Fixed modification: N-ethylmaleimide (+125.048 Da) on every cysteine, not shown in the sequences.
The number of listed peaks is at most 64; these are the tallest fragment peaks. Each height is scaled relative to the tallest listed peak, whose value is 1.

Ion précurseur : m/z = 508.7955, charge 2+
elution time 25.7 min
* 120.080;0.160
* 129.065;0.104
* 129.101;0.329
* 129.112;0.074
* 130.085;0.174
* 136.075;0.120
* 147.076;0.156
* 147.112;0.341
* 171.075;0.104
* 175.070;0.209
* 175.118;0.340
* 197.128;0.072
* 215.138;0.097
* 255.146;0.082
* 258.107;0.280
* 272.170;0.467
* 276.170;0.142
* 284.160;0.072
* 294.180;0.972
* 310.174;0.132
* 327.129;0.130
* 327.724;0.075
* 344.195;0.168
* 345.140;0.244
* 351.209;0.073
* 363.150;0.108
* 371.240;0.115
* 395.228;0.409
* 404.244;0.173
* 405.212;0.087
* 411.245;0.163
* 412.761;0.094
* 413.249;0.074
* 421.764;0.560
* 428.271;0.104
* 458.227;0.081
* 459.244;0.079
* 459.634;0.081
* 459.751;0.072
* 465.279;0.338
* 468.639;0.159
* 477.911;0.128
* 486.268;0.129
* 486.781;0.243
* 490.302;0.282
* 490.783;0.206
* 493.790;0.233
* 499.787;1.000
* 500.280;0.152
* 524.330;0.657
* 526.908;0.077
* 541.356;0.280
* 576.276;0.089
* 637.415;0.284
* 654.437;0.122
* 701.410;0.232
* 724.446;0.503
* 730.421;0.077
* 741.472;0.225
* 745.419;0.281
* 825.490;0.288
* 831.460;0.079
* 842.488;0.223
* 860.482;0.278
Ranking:
1. SSTSILRPR - 99%
Modified residues: none
Monoisotopic mass: 1015.5774 Da
Matched intensity: 53%
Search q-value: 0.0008
Measured neutral mass: 1015.576 Da
What each peak is: 499.787 precursor-H2O++ | 524.330 y4-NH3 | 421.764 y7++ | 724.446 y6-NH3 | 272.170 y2 | 175.118 y1 | 465.279 y8++ | 825.490 y7-NH3 | 637.415 y5-NH3 | 745.419 b7 | 258.107 b3-H2O | 541.356 y4 | 345.140 b4-H2O | 741.472 y6 | 175.070 b2 | 411.245 y3-NH3 | 147.076 a2 | 500.280 precursor-NH3++ | 654.437 y5 | 371.240 y6++ | 363.150 b4 | 428.271 y3 | 412.761 y7-H2O++ | 255.146 y2-NH3 | 458.227 b5-H2O | 327.724 y5++ | 129.112 immonium R | 413.249 y7-NH3++

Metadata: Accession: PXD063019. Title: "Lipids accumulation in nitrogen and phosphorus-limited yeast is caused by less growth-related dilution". Organisms in this study: Yarrowia lipolytica and Rhodotorula toruloides. Sample details: strain: IFO0880; material: cells; method: label-free data-dependent acquisition, Orbitrap Fusion Lumos. Protein cleavage by trypsin. The method of fragmentation was HCD.